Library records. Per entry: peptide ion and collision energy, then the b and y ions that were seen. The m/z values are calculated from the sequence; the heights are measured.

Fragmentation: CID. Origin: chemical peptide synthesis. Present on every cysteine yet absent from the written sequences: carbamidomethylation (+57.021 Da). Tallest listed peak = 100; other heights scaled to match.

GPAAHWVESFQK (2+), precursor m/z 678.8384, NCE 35
226.119 4 b3
275.171 4 y2
297.156 7 b4
360.185 1 b7++
369.195 1 y6++
422.240 6 y3
424.706 1 b8++
434.215 38 b5
462.235 1 y7++
468.222 1 b9++
509.272 43 y4
530.764 37 y8++
541.756 2 b10++
566.283 32 y9++
601.801 20 y10++
605.786 5 b11++
620.294 37 b6
638.314 25 y5
650.328 25 y11++
719.362 25 b7
737.383 45 y6
848.405 47 b8
923.462 100 y7
935.437 13 b9
1060.521 51 y8
1082.505 19 b10
1131.558 16 y9
1202.595 8 y10
1210.564 29 b11

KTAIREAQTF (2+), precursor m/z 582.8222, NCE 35
166.086 3 y1
230.150 5 b2
267.134 27 y2
285.690 1 b5++
301.187 1 b3
350.211 1 b6++
376.190 1 y6++
385.730 4 b7++
395.193 5 y3
414.271 6 b4
432.732 7 y7++
449.759 43 b8++
466.230 2 y4
468.251 5 y8++
500.283 94 b9++
518.775 4 y9++
570.372 10 b5
595.272 1 y5
699.415 13 b6
751.373 22 y6
770.452 32 b7
864.457 13 y7
898.510 46 b8
935.495 57 y8
999.558 3 b9
1036.542 100 y9

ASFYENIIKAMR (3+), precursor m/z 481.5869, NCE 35
159.076 5 b2
175.119 1 y1
189.102 1 y3++
253.149 1 y4++
306.145 1 b3
306.159 1 y2
309.691 1 y5++
366.233 1 y6++
377.197 1 y3
423.255 2 y7++
469.208 1 b4
487.776 5 y8++
505.292 1 y4
533.782 1 b9++
569.301 42 b10++
569.308 42 y9++
598.251 1 b5
618.376 1 y5
634.821 1 b11++
642.842 100 y10++
686.358 11 y11++
712.294 1 b6
731.460 1 y6
825.378 1 b7
845.503 1 y7
938.462 1 b8

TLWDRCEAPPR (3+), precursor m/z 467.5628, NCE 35
175.119 2 y1
185.116 3 y3++
215.139 100 b2
220.634 2 y4++
272.172 3 y2
285.156 1 y5++
365.171 4 y6++
369.224 49 y3
401.218 11 b3
416.692 8 b6++
440.262 23 y4
443.222 13 y7++
481.213 14 b7++
500.735 51 y8++
516.245 2 b4
516.732 35 b8++
565.258 2 b9++
569.304 7 y5
613.785 1 b10++
650.317 6 y10++
672.346 3 b5
729.335 1 y6
832.377 1 b6
961.420 1 b7
1000.463 1 y8
1032.457 1 b8

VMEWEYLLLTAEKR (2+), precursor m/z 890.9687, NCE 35
303.214 27 y2
360.159 8 b3
415.758 1 y7++
432.257 12 y3
472.300 1 y8++
503.294 31 y4
546.238 7 b4
553.832 4 y9++
604.341 81 y5
618.353 8 y10++
675.281 10 b5
711.393 53 y11++
717.425 100 y6
775.914 65 y12++
830.509 90 y7
838.344 14 b6
841.435 26 y13++
943.594 64 y8
951.428 23 b7
1064.512 28 b8
1106.657 92 y9
1177.596 16 b9
1235.699 53 y10
1278.644 3 b10
1349.681 1 b11
1421.779 18 y11
1478.724 3 b12
1550.821 8 y12
1606.819 1 b13
1681.862 1 y13

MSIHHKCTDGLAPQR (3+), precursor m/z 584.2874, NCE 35
175.119 6 y1
200.619 1 y3++
219.080 3 b2
235.115 3 b4++
236.137 2 y4++
303.178 21 y2
303.644 21 b5++
332.164 2 b3
367.692 4 b6++
400.230 36 y3
429.227 1 y8++
447.707 17 b7++
469.223 14 b4
471.267 41 y4
498.231 16 b8++
509.243 7 y9++
555.745 73 b9++
573.290 25 y10++
584.352 1 y5
606.282 10 b5
640.797 53 b11++
641.373 100 y6
641.820 100 y11++
676.316 47 b12++
710.349 38 y12++
734.377 10 b6
756.400 22 y7
766.891 11 y13++
788.872 5 b14++
810.407 17 y14++
857.448 12 y8
894.407 1 b7
995.455 1 b8
1017.478 7 y9
1110.482 1 b9
1145.573 1 y10
1280.587 1 b11
1282.632 1 y11
1351.625 1 b12
1419.691 1 y12
1448.677 1 b13

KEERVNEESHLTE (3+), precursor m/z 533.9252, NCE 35
194.097 1 b3++
249.108 32 y2
250.129 3 y4++
258.145 1 b2
272.148 1 b4++
293.645 1 y5++
321.682 1 b5++
358.167 1 y6++
362.192 3 y3
378.704 1 b6++
387.187 1 b3
422.688 1 y7++
443.225 2 b7++
479.709 100 y8++
499.251 5 y4
543.289 1 b4
551.262 2 b9++
586.283 3 y5
607.294 2 y10++
642.357 1 b5
671.815 8 y11++
676.334 82 b11++
715.326 1 y6
736.337 34 y12++
756.400 1 b6
844.368 1 y7
885.442 1 b7
958.411 1 y8
1014.485 1 b8
1057.480 1 y9
1101.517 1 b9
1213.581 1 y10
1238.576 1 b10

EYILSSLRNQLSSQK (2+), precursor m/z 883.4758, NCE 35
275.171 8 y2
293.113 15 b2
362.203 17 y3
406.197 17 b3
449.235 36 y4
519.281 8 b4
537.307 1 y9++
538.790 5 b9++
562.320 18 y5
580.823 6 y10++
602.820 8 b10++
606.313 5 b5
624.339 22 y11++
659.362 6 b11++
680.881 36 y12++
690.378 6 y6
693.345 3 b6
702.878 5 b12++
737.423 41 y13++
746.394 2 b13++
804.421 29 y7
806.429 2 b7
818.954 52 y14++
960.522 27 y8
962.531 40 b8
1073.606 18 y9
1076.573 19 b9
1160.638 39 y10
1204.632 41 b10
1247.670 66 y11
1317.716 100 b11
1360.754 30 y12
1404.748 46 b12
1473.838 20 y13
1491.780 43 b13
1619.839 30 b14
1636.902 1 y14